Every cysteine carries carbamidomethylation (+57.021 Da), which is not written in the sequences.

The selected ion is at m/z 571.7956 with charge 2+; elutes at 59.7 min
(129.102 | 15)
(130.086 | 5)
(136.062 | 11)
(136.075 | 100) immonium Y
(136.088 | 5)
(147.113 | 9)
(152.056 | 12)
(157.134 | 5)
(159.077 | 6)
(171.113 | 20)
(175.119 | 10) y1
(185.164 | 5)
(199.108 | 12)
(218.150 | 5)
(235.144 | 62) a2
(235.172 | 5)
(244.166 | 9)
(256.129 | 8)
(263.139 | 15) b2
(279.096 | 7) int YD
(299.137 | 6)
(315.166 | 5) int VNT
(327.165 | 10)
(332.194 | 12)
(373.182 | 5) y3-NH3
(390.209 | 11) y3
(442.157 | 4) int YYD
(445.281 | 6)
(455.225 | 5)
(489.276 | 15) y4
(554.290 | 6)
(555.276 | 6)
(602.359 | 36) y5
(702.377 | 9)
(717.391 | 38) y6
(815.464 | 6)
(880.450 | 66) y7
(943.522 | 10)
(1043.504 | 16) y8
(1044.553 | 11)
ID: VYYDLVNTR
Probability correct: 99%
Share of listed intensity explained: 64% | Bonds covered: 7 of 8 | Neutral mass: 1141.577 Da | Residues whose order the peaks leave open: N7-T8

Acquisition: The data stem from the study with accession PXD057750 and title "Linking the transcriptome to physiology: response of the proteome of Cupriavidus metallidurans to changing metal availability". This sample is of Cupriavidus metallidurans CH34 origin. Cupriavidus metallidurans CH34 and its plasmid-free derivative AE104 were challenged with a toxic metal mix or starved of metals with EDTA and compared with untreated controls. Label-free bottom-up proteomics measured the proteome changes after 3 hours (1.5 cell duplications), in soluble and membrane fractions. Sample details: medium: Tris-buffered mineral salt medium with sodium gluconate. The protein sample was treated with trypsin for digestion. MS instrument: Orbitrap Exploris 480 | fragmentation: HCD.